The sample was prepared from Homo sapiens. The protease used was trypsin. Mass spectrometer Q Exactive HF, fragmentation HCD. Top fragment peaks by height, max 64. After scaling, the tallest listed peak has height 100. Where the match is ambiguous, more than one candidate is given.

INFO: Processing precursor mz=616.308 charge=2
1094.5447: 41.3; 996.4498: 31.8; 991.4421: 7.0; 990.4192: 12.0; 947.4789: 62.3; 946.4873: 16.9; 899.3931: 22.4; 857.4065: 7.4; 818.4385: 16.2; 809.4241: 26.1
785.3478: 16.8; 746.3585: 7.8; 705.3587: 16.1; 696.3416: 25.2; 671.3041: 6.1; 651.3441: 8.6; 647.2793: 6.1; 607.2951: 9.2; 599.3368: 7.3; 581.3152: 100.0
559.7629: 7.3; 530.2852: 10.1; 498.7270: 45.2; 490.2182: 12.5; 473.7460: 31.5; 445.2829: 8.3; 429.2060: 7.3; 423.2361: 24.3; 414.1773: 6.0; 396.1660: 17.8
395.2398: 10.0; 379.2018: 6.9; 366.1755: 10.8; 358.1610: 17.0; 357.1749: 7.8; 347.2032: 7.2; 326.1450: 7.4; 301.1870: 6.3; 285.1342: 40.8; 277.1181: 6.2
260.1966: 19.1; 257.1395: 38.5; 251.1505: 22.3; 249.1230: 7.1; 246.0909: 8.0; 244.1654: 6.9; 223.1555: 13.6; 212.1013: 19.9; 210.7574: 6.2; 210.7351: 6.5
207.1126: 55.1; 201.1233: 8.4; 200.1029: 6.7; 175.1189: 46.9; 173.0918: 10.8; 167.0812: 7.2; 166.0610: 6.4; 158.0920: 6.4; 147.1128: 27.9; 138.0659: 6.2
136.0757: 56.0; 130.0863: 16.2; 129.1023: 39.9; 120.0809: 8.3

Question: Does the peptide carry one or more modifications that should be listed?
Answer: Modifications to report: none.

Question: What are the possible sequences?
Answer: HFEITQETAR
Probability correct: 99%
Runners-up: none

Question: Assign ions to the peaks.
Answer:
y8 947.4789
y1 175.1189
y9 1094.5447
b2 285.1342
a2 257.1395
b3-H2O 396.1660
y7 818.4385
y6 705.3587
precursor-H2O 2+ 607.2951
immonium F 120.0809
y3 347.2032
y1-NH3 158.0920
b3 414.1773
Looks chimeric with: AYPNNYETMK [z=2] - y1 147.1128, y3 379.2018, y5 671.3041, y6 785.3478, y7 899.3931, y8 996.4498